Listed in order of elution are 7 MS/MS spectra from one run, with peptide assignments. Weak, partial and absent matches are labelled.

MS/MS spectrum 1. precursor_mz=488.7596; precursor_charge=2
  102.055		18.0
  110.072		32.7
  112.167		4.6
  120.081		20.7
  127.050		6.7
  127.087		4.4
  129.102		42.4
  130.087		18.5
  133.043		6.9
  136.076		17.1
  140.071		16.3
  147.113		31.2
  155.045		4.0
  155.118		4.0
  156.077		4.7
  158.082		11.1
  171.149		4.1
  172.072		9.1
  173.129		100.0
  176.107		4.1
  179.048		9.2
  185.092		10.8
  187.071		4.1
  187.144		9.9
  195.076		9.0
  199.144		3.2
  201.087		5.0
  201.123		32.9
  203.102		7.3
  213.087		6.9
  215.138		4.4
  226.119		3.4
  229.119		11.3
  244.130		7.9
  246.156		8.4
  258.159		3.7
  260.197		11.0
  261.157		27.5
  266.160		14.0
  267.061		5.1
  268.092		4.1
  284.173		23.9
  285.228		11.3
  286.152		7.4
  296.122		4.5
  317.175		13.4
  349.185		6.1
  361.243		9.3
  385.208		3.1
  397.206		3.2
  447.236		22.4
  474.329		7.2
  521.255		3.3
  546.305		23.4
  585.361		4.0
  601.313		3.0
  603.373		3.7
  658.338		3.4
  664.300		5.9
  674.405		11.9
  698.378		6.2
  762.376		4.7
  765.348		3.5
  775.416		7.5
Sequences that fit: {"TLTDWVGGK": 0.45, "ETTVVWNK": 0.30}
More than one sequence is compatible with the scan.
Annotated peaks (top candidate): 147.113 y1, 261.157 y3, 546.305 y5, 762.376 y7, 215.138 b2, 129.102 y1-H2O, 130.087 y1-NH3, 244.130 y3-NH3, 187.144 a2

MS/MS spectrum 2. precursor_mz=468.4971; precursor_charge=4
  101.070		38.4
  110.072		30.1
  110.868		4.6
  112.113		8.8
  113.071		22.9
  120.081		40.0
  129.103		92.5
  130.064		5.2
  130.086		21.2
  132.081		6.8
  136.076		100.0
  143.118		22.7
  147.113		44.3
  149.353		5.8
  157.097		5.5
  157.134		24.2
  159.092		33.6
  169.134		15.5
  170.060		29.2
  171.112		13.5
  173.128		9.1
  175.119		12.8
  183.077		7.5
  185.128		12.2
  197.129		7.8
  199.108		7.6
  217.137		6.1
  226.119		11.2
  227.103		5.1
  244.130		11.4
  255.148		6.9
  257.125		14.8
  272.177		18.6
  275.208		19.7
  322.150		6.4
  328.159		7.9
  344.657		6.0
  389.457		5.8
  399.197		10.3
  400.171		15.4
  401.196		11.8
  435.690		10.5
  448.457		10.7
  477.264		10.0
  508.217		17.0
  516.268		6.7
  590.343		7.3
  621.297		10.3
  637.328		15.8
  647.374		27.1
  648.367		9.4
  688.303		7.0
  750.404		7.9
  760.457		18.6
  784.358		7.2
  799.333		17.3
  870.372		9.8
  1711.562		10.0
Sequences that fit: {"LPSHADYQAQLGLSDKK": 0.99}
Calculated mass: 1869.9585 Da | Bond coverage: 8 of 16 | Stretches of unproven order: L1-D6, Q8-Q10, S14-D15
Annotated peaks: 147.113 y1, 275.208 y2, 477.264 y4, 590.343 y5, 647.374 y6, 760.457 y7, 621.297 b6, 784.358 b7, 129.103 y1-H2O, 130.086 y1-NH3, 322.150 internal PSH, 328.159 internal QAQ, 508.217 internal PSHAD, 101.070 imm(Q), 110.072 imm(H), 136.076 imm(Y)

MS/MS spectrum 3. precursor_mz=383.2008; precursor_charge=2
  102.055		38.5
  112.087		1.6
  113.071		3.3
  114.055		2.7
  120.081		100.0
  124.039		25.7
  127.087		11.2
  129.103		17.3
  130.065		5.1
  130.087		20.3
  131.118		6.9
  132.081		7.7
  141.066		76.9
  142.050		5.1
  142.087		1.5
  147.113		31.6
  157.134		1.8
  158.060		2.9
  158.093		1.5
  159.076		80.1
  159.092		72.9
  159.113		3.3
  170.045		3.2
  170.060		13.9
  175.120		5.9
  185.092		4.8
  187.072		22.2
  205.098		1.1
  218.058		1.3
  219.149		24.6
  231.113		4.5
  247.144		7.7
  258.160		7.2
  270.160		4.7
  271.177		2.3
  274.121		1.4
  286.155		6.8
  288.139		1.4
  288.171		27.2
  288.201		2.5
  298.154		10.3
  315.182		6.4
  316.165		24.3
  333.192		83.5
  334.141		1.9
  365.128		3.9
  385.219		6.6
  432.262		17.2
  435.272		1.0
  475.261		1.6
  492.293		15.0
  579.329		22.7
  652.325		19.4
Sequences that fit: no reliable match

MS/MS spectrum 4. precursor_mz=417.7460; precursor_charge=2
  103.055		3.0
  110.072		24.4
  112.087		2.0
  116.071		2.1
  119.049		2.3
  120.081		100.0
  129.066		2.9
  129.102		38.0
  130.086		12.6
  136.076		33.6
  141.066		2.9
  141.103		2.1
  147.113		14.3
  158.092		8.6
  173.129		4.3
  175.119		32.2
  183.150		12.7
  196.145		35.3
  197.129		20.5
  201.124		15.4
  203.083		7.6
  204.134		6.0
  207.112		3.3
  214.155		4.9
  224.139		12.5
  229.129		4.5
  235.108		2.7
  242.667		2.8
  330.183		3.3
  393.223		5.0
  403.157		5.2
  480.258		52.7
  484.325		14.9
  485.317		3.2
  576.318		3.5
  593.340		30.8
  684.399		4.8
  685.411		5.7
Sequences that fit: {"QLISFAR": 0.85}
Calculated mass: 833.4759 Da | Bond coverage: 4 of 6 | Stretches of unproven order: Q1-L2, F5-A6
Annotated peaks: 175.119 y1, 393.223 y3, 480.258 y4, 593.340 y5, 158.092 y1-NH3, 229.129 y2-NH3, 576.318 y5-NH3, 224.139 b2-H2O, 214.155 a2, 173.129 internal IS-CO, 201.124 internal IS, 207.112 internal SF-CO, 235.108 internal SF, 112.087 imm(R-NH3), 120.081 imm(F)

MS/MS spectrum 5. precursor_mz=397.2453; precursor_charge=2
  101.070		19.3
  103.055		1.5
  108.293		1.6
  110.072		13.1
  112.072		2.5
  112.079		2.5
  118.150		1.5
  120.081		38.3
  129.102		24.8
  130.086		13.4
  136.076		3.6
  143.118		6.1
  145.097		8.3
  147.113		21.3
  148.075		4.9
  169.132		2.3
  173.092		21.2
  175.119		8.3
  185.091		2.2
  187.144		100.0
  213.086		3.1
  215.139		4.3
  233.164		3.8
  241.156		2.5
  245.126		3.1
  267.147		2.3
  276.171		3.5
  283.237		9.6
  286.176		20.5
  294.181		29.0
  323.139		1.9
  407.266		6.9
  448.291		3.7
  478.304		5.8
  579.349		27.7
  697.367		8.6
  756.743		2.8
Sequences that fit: {"TLTALFK": 0.90}
Calculated mass: 792.4745 Da | Bond coverage: 5 of 6 | Stretches of unproven order: T1-L2
Annotated peaks: 147.113 y1, 294.181 y2, 407.266 y3, 478.304 y4, 579.349 y5, 215.139 b2, 129.102 y1-H2O, 130.086 y1-NH3, 276.171 y2-H2O, 187.144 a2, 145.097 internal TA-CO, 173.092 internal TA, 286.176 internal LTA, 120.081 imm(F)

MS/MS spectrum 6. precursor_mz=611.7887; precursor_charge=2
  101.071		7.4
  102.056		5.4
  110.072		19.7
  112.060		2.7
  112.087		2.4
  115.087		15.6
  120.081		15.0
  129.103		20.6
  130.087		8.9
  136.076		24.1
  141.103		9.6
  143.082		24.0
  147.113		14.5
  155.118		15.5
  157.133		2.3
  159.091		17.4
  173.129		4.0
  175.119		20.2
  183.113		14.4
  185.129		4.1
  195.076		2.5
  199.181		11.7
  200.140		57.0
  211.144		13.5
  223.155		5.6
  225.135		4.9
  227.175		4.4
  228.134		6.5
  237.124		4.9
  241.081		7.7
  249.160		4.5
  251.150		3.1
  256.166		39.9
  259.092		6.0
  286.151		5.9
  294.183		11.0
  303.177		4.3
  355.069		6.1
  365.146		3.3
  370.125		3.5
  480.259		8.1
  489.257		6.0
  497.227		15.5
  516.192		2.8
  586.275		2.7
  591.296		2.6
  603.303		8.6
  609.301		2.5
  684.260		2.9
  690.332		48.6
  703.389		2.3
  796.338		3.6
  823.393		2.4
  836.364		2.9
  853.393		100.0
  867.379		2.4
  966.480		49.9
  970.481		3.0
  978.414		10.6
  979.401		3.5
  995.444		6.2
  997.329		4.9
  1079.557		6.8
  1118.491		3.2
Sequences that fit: {"NIQEEEWFK": 0.80}
Annotated peaks: 147.113 y1, 294.183 y2, 480.259 y3, 609.301 y4, 867.379 y6, 995.444 y7, 228.134 b2, 129.103 y1-H2O, 130.087 y1-NH3, 591.296 y4-H2O, 978.414 y7-NH3, 200.140 a2, 516.192 internal QEEE, 101.071 imm(Q), 102.056 imm(E), 120.081 imm(F), 159.091 imm(W)
Apparently also in the isolation window: AALLYSNWQR [z=2] - 143.082 b2, 175.119 y1, 256.166 b3, 303.177 y2, 489.257 y3, 603.303 y4, 690.332 y5, 853.393 y6, 966.480 y7, 1079.557 y8

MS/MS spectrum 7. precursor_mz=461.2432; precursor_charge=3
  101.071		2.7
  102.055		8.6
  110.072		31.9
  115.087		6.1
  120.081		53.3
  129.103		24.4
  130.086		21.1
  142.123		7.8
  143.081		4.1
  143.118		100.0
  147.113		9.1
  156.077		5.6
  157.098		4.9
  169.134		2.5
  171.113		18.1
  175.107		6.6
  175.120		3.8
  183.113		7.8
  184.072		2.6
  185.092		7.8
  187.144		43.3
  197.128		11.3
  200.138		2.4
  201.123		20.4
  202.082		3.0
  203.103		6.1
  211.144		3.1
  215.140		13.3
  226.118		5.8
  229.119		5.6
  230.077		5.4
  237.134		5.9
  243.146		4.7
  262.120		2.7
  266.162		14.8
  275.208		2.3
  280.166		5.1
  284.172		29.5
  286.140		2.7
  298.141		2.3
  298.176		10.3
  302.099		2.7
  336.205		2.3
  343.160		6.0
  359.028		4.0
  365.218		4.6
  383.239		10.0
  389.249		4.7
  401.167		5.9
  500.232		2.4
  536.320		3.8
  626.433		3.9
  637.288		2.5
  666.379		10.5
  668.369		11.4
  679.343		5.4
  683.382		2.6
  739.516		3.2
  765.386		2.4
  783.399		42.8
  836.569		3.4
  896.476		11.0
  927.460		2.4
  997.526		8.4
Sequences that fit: {"LNDLENFFNKK": 0.85}
Calculated mass: 1380.7038 Da | Bond coverage: 6 of 10 | Stretches of unproven order: L1-D3, L4-N6
Annotated peaks: 147.113 y1, 275.208 y2, 389.249 y3, 536.320 y4, 683.382 y5, 343.160 b3, 129.103 y1-H2O, 130.086 y1-NH3, 200.138 a2, 102.055 imm(E), 120.081 imm(F)
Apparently also in the isolation window: GILTTIDGEVVHK [z=3] - 171.113 b2, 284.172 y2, 383.239 y3, 668.369 y6, 783.399 y7, 896.476 y8, 997.526 y9

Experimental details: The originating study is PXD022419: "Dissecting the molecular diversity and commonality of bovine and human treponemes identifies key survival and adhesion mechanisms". Sample details: organism: Treponema pedis; material: cell pellet. Protease: trypsin. The peptides were measured on Q Exactive.